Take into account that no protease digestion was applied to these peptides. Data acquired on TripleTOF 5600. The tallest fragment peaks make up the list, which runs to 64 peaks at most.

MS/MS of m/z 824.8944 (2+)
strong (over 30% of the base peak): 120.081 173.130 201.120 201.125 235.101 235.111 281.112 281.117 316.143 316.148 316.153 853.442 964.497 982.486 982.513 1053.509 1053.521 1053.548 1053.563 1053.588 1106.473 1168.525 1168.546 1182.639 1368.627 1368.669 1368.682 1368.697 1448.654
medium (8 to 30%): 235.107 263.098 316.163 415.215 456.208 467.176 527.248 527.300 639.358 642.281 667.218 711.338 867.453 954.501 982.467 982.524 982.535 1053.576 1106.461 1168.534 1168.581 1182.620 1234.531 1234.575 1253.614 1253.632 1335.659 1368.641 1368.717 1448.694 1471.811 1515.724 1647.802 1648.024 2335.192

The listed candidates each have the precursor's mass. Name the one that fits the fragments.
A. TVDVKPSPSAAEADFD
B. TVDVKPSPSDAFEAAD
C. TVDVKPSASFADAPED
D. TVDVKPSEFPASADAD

A

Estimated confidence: 0.99
Explained peaks: imm(F) = 120.081, a2 = 173.130, b2 = 201.125, y2-H2O = 263.098, y2 = 281.112, b3 = 316.148, b4 = 415.215, internal-PSAAE = 456.208, y4 = 467.176, internal-PSAAEA = 527.248, b11 2+ = 527.300, b10-H2O = 964.497, b10 = 982.524, b11 = 1053.563, y11 = 1106.461, b12 = 1182.620, y12 = 1234.575, b13 = 1253.632, b14 = 1368.669, y14 = 1448.654, b15 = 1515.724